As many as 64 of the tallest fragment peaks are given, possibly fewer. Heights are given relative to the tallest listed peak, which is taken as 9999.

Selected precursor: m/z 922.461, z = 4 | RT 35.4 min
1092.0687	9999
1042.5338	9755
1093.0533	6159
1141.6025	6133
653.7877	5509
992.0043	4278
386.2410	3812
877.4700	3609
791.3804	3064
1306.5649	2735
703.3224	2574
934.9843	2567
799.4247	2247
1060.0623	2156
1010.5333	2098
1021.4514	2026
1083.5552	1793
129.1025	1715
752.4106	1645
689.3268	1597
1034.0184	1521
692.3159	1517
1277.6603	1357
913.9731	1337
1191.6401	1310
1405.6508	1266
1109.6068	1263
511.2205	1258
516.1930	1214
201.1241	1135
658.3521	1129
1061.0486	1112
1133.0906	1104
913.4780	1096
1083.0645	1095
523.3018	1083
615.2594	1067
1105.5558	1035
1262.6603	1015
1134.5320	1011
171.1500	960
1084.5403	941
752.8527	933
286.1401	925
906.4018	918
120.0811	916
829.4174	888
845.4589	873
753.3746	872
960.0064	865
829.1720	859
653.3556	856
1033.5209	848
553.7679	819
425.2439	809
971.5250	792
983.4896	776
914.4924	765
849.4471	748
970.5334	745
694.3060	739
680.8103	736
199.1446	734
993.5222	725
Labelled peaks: 1092.0687 = y20²⁺; 1042.5338 = y19²⁺; 1141.6025 = y21²⁺; 653.7877 = b12²⁺; 992.0043 = y18²⁺; 386.2410 = y4; 877.4700 = y16²⁺; 791.3804 = b7; 1306.5649 = b12; 703.3224 = b13²⁺; 934.9843 = y17²⁺; 799.4247 = y14²⁺; 1060.0623 = y20-CH4SO²⁺; 1010.5333 = y19-CH4SO²⁺; 1021.4514 = b9; 1083.5552 = y20-NH3²⁺; 129.1025 = y1-H2O; 1034.0184 = y19-NH3²⁺; 692.3159 = b6; 1405.6508 = b13; 511.2205 = b9²⁺; 201.1241 = y2-NH3; 1133.0906 = y21-NH3²⁺; 1083.0645 = y20-H2O²⁺; 523.3018 = y5; 1134.5320 = b10; 171.1500 = VV-CO internal; 752.8527 = b14²⁺; 286.1401 = DLG internal; 906.4018 = b8; 960.0064 = y18-CH4SO²⁺; 1033.5209 = y19-H2O²⁺; 983.4896 = y18-NH3²⁺; 694.3060 = b13-H2O²⁺; 199.1446 = VV internal
First choice: GMDKM[+15.9949]LVDDLGDVVVTNDGVTILREM[+15.9949]SVEHPAAK
How sure: 0.55
Competing matches: GM[+15.9949]DKMLVDDLGDVVVTNDGVTILREM[+15.9949]SVEHPAAK, probability 0.35
Precursor neutral mass: 3685.815 Da

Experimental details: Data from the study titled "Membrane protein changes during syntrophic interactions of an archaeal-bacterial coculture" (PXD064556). The study covers Nitratidesulfovibrio vulgaris str. Hildenborough and Methanococcus maripaludis S2. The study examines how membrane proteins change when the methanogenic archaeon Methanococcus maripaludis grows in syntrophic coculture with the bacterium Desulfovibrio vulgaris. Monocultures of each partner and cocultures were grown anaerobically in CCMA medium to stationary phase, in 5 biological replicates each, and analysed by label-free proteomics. Sample conditions: treatment: monoculture; material: whole cells; medium: CCMA medium, anaerobic, 37 °C; time: stationary phase. Digest: trypsin. Mass spectrometer Orbitrap Exploris 480, fragmentation HCD.